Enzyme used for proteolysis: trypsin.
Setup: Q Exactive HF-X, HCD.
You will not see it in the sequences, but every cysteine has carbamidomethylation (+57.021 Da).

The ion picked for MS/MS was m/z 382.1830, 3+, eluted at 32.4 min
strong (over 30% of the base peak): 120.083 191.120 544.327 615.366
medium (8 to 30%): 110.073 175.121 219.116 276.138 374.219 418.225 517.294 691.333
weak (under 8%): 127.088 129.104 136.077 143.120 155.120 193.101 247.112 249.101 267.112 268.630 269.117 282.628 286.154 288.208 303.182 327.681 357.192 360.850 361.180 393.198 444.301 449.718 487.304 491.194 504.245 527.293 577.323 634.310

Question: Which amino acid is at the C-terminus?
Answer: Arginine (R).

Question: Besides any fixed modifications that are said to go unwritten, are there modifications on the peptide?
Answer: Yes, list oxidation on M1.

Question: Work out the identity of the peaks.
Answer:
| m/z | ion |
|---|---|
| 175.121 | y1 |
| 418.225 | y3 |
| 517.294 | y4 |
| 327.681 | y5^2 |
| 449.718 | y7^2 |
| 247.112 | b2 |
| 219.116 | a2 |
| 360.850 | prec-CH4SO^3 |
| 110.073 | imm(H) |

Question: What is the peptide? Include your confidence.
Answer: M(ox)VDEHVGWR
Probability: 99%
Probable co-eluting peptide: FAGIAQR/2 at m/z 381.72, with b3 276.138, y2 303.182, y3 374.219, y4 487.304, y5 544.327, y6 615.366